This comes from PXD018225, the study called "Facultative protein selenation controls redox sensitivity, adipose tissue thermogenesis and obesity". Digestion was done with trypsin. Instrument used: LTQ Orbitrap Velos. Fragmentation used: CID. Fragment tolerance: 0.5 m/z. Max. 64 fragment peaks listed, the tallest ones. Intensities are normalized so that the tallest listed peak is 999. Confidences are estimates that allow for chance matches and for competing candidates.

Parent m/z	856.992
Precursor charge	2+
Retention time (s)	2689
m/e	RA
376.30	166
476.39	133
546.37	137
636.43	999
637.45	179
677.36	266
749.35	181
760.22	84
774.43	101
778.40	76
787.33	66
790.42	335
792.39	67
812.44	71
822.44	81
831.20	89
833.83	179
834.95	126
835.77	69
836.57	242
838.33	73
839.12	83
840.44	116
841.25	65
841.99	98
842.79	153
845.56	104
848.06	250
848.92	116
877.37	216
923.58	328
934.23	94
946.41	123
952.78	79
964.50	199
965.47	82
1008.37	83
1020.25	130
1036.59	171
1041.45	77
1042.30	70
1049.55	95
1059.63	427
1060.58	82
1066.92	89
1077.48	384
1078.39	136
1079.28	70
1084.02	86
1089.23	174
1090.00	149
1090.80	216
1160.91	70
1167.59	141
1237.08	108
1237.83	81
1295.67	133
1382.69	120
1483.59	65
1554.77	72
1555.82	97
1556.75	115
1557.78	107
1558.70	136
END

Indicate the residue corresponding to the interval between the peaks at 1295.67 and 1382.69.
The residue matching the gap of 87.02 is serine (S), residue mass 87.03.

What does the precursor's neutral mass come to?
(m/z − 1.00728) × 2 = 1711.969 Da.

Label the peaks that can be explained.
376.30 [y1 +K(+229.16)]; 636.43 [y3 +PY]; 749.35 [y4 +L]; 836.57 [y5 +S]; 923.58 [y6 +S]; 1036.59 [y7 +L]; 1167.59 [y8 +M]; 1295.67 [y10 +GA]; 1382.69 [y11 +S]; 546.37 [b4]; 677.36 [b5 +M]; 790.42 [b6 +L]; 877.37 [b7 +S]; 964.50 [b8 +S]; 1077.48 [b9 +L]; 946.41 [b8-18]; 1059.63 [b9-18]; 1049.55 [a9]; 848.06 [prec-18^2]; 637.45 [y3 M+1]; 965.47 [b8 M+1]; 1060.58 [b9-18 M+1]; 1078.39 [b9 M+1]

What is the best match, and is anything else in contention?
(+229.16)-TSGAMLSSLPYK(+229.16)
Confidence: 0.99

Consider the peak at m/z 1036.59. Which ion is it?
The peak at m/z 1036.59 comes from y7, that is, the last 7 residues (LSSLPYK), charge 1+.

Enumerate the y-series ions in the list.
y1, y3, y4, y5, y6, y7, y8, y10 and y11.

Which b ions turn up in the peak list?
b4, b5, b6, b7, b8 and b9.